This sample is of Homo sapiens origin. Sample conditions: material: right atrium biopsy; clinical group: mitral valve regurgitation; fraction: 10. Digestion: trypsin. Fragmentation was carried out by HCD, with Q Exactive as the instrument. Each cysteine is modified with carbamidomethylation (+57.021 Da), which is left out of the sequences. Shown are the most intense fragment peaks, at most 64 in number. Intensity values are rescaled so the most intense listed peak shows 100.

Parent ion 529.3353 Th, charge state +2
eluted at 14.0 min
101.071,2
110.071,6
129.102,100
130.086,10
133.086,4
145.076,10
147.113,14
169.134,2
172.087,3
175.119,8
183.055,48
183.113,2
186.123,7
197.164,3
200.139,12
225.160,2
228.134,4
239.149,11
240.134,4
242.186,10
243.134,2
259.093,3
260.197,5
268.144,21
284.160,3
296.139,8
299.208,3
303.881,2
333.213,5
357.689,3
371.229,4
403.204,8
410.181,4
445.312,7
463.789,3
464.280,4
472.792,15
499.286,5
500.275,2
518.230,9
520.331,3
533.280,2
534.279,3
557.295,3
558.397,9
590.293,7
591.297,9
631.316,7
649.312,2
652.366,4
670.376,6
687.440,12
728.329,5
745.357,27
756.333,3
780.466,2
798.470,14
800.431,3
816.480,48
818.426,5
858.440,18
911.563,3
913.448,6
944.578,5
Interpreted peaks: 147.11: y1+, 260.20: y2+, 445.31: y4+, 558.40: y5+, 687.44: y6+, 816.48: y7+, 944.58: y8+, 472.79: y8++, 242.19: b2+, 371.23: b3+, 500.28: b4+, 670.38: b6+, 798.47: b7+, 911.56: b8+, 129.10: y1-H2O+, 130.09: y1-NH3+, 463.79: y8-H2O++, 464.28: y8-NH3++, 225.16: b2-NH3+, 652.37: b6-H2O+, 780.47: b7-H2O+, 520.33: precursor-H2O++, 299.21: internal-LGK
Suggested sequence: LKEELGKLK (0.99)
Molecular formula: C48H88N12O14
Theoretical neutral mass: 1056.6543 Da
Precursor error: +1.7 ppm
Cleavages seen: 8 of 8
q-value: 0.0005
Precursor neutral mass: 1056.656 Da
Residues whose order the peaks leave open: none